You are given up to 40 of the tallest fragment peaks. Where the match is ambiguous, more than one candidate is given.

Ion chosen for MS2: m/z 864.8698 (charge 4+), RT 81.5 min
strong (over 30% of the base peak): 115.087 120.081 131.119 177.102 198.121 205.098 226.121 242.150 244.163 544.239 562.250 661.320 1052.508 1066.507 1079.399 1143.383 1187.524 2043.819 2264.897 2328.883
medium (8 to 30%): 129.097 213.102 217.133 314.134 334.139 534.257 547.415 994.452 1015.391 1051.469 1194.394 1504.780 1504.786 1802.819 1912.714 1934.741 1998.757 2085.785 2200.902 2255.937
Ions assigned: none
Candidate peptides: no reliable match

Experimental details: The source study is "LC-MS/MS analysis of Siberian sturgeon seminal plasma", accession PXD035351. The sample was sourced from Acipenser baerii. Sample details: material: seminal plasma; treatment: LH-RH injection. The protein sample was treated with trypsin for digestion. Recorded on Orbitrap Exploris 480.